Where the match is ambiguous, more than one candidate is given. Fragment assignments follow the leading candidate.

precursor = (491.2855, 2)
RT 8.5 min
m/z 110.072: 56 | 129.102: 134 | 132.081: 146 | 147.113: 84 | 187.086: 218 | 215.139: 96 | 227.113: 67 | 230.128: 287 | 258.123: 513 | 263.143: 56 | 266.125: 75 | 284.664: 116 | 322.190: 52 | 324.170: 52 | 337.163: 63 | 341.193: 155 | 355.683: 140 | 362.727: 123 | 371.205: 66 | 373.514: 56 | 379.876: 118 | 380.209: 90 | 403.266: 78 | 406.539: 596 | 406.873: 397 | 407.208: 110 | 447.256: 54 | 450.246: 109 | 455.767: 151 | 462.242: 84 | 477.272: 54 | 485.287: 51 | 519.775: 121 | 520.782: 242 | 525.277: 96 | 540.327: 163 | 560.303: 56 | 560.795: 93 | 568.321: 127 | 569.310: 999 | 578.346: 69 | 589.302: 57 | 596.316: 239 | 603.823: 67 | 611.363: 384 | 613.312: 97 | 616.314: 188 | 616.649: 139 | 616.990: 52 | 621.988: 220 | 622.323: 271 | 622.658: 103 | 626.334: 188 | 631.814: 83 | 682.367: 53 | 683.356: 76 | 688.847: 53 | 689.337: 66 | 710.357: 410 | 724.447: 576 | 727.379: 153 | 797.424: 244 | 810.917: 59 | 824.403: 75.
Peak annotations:
m/z 147.113: y1 +K
m/z 403.266: y3 +QK
m/z 540.327: y4 +H
m/z 611.363: y5 +A
m/z 724.447: y6 +L
m/z 362.727: y6^2
m/z 455.767: y7^2 +W
m/z 258.123: b2 +AW
m/z 371.205: b3 +L
m/z 129.102: y1-H2O
m/z 447.256: y7-NH3^2
m/z 230.128: a2
m/z 322.190: int(LAH)
m/z 337.163: int(AHQ)
m/z 450.246: int(LAHQ)
m/z 110.072: H immonium
Plausible peptides:
1. AWLAHQKK - firm
Formula: C46H72N14O10
Calculated mass: 980.5556 Da
Matched intensity: 28%
Bonds covered: 6 of 7
Neutral mass: 980.556 Da
Residues the ladder does not order: Q6-K7

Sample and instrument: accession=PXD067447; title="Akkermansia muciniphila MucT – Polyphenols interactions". In terms of species, the sample is from Akkermansia muciniphila ATCC BAA-835. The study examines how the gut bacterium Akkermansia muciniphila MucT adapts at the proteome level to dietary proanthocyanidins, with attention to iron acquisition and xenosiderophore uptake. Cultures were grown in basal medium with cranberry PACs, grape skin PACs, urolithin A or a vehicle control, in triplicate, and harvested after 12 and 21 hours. Recorded for this sample: strain: MucT (ATCC BAA-835); material: cells; medium: basal medium; treatment: vehicle control; time: 12 h. Proteolytic enzyme: trypsin. MS instrument: Orbitrap Exploris 480 | fragmentation: HCD.